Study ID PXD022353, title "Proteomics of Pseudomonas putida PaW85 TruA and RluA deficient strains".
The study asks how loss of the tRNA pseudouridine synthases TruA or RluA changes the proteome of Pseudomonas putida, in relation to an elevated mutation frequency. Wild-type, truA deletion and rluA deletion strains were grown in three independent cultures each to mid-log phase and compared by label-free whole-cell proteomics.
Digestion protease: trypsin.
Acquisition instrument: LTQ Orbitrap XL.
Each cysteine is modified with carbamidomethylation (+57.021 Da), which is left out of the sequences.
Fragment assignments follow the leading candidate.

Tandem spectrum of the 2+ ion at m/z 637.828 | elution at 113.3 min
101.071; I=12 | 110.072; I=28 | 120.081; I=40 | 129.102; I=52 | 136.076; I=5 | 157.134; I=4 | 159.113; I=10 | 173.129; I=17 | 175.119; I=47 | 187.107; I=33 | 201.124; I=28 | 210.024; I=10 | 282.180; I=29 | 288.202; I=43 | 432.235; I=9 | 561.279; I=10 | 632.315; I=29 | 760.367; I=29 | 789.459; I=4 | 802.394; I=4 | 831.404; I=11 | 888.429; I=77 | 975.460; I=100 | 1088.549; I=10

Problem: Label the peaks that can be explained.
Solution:
  101.071 imm. Q
  159.113 a2
  173.129 int. SL-CO
  175.119 y1
  187.107 b2
  201.124 int. SL
  282.180 b3-H2O
  432.235 y3
  561.279 y4
  632.315 y5
  760.367 y6
  831.404 y7
  888.429 y8
  975.460 y9
  1088.549 y10

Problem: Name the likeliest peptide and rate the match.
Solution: VSLSGAQAEAWR
P(correct): 99%

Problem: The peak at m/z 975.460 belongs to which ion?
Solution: The m/z 975.460 peak is y9, meaning the last 9 residues (SGAQAEAWR), charge 1+.

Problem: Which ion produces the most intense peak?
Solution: m/z 975.460 is assigned as y9, that is, the last 9 residues (SGAQAEAWR), charge 1+.